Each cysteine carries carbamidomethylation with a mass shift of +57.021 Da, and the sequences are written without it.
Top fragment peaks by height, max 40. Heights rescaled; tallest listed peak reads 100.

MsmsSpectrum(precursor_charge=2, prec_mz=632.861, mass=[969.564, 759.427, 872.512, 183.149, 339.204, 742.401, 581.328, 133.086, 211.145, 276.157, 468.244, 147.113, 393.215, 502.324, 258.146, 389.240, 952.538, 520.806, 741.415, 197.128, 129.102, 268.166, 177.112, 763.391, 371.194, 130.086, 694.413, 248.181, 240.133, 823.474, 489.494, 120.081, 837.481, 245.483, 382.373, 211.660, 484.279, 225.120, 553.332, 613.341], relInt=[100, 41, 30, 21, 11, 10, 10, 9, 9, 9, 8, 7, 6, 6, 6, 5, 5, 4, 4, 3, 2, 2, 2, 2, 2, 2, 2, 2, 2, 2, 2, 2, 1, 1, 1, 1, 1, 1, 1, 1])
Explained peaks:
147.113	y1
872.512	y8
969.564	y9
393.215	b4
129.102	y1-H2O
130.086	y1-NH3
952.538	y9-NH3
268.166	a3
197.128	internal-PV
Hits:
1. TPPPSPVDLTLK (90%)
Modified residues: none; Formula: C58H97N13O18; Theoretical neutral mass: 1263.7075 Da; Share of listed intensity explained: 47%; Bonds covered: 3 of 11; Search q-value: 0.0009

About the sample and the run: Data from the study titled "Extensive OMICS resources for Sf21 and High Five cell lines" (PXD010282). The study covers Spodoptera frugiperda and Trichoplusia ni. The sample: strain: High Five; material: cells; extract: tryptic peptides, high pH reversed-phase prefractionated; method: MaxQuant Andromeda peak list, HCD FTMS. Digestion enzyme: trypsin. Processing: isotope clusters collapsed and converted to charge 1; other peaks left as measured.